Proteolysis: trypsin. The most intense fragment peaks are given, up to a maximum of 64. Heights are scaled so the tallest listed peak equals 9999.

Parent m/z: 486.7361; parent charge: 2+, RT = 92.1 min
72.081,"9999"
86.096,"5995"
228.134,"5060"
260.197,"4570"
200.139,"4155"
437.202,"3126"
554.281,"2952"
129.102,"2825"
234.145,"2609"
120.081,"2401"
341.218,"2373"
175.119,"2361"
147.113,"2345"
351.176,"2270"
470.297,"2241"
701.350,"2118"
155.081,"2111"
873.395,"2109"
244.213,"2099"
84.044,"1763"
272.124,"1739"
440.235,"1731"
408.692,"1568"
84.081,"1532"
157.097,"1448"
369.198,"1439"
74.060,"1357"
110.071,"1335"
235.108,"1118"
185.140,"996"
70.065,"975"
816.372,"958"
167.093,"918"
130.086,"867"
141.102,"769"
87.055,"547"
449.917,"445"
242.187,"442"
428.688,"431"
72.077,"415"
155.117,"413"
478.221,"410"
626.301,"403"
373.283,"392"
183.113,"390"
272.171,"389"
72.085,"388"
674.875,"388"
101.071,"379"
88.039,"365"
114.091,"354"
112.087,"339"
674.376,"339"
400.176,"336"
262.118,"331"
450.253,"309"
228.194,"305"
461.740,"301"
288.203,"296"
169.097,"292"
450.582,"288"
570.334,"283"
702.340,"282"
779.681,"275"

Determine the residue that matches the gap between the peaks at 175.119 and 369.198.
They sit 194.079 apart, and that matches histidine (H) with carbamidomethylation (residue mass 194.080).

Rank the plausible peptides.
VGDFNAH[Carbamidomethyl]R, probability 90%

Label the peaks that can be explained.
y1 175.119 | y2 369.198 | y3 440.235 | y4 554.281 | y5 701.350 | y5++ 351.176 | y6 816.372 | y6++ 408.692 | y7 873.395 | y7++ 437.202 | b2 157.097 | b3 272.124 | y6-NH3++ 400.176 | y7-NH3++ 428.688 | a2 129.102 | parent-NH3++ 478.221 | int. FN 262.118 | Imm-V 72.081 | Imm-N 87.055 | Imm-D 88.039 | Imm-H 110.071 | Imm-R-NH3 112.087 | Imm-F 120.081

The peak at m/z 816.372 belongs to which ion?
What appears at m/z 816.372 is y6, namely the last 6 residues (DFNAHR), charge 1+.

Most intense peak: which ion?
Assignment for m/z 72.081: Imm-V, i.e. the immonium ion of valine.